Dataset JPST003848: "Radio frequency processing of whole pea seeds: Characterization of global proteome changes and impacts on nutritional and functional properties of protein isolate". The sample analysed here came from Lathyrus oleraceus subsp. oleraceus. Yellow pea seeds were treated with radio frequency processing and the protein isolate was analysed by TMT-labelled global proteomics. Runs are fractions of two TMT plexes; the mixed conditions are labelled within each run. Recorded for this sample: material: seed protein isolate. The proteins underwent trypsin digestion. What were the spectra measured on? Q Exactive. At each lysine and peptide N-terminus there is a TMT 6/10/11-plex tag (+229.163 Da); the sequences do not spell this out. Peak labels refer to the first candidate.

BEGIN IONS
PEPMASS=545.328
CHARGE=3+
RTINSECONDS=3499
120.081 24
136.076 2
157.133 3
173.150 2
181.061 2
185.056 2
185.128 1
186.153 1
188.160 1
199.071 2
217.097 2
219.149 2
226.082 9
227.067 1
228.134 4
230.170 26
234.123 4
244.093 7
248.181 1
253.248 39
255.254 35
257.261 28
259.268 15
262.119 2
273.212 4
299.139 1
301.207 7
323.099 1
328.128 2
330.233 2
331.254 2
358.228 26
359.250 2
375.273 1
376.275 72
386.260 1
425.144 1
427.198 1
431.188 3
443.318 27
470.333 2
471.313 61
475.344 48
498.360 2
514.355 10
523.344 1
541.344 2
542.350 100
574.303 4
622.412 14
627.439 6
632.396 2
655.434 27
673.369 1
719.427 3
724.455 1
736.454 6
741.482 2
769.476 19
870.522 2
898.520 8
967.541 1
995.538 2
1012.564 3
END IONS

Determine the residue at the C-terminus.
Lysine, K.

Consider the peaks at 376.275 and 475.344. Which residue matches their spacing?
The residue mass of valine (V) is 99.068, which matches the gap of 99.069.

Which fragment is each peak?
Imm-F at 120.081, int IA-CO at 157.133, int IA at 185.128, int NE-H2O at 226.082, int LN at 228.134, intact tag at 230.170, int NF-CO at 234.123, int NE at 244.093, int NF at 262.119, a1 at 273.212, b1 at 301.207, a2 at 330.233, b2 at 358.228, y1-NH3 at 359.250, y1 at 376.275, a3 at 443.318, b3 at 471.313, y2 at 475.344, a4 at 514.355, b4 at 542.350, y3 at 622.412, a5 at 627.439, b5 at 655.434, y4-NH3 at 719.427, y4 at 736.454, a6 at 741.482, b6 at 769.476, a7 at 870.522, b7 at 898.520, b8-NH3 at 995.538, b8 at 1012.564

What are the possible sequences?
- AGIALNENFVK 99%

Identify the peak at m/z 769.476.
The signal at m/z 769.476 is annotated b6: the first 6 residues (AGIALN), charge 1+.